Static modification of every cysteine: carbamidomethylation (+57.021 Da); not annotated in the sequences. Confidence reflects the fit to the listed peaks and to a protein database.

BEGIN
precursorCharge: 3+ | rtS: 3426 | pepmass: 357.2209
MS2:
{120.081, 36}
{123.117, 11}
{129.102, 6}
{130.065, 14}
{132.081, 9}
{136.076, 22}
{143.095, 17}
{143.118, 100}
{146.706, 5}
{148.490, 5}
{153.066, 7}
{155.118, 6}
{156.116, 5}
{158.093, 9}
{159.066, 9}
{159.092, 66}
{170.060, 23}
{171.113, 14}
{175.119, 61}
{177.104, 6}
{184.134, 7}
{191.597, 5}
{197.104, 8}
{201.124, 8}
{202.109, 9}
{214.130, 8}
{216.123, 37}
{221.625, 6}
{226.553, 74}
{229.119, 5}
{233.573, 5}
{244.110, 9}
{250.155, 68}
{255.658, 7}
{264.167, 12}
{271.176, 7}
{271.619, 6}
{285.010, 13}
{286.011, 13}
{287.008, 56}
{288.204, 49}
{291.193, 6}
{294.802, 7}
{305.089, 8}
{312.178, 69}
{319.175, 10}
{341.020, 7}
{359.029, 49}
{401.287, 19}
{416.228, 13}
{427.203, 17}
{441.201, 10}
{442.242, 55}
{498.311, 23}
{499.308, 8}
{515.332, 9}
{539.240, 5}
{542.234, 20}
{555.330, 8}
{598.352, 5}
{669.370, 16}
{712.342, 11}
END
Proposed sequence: GRIDLNILR (high)
PTMs: none
Intensity explained: 21%
Bond coverage: 6 of 8
From protein: Probable glycine dehydrogenase (decarboxylating) subunit 1 (gcvPA, A0ABX5QQR5)
Residues: 188-196
Protein's organism: Fervidobacterium changbaicum
Precursor neutral mass: 1068.641 Da
Peptide ends: one end was not made by the enzyme
Order taken from the database: G1-R2, I3-D4
Annotated peaks: 175.119: y1, 288.204: y2, 401.287: y3, 515.332: y4, 214.130: b2, 442.242: b4, 221.625: b4^2, 555.330: b5, 669.370: b6, 158.093: y1-NH3, 271.176: y2-NH3, 197.104: b2-NH3

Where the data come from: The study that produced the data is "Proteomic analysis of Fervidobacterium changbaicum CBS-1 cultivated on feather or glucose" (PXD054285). The sample was obtained from Fervidobacterium changbaicum. Conditions of this sample: strain: CBS-1; genome: CP026721. The enzyme used for digestion was trypsin. Measured on Orbitrap Exploris 480.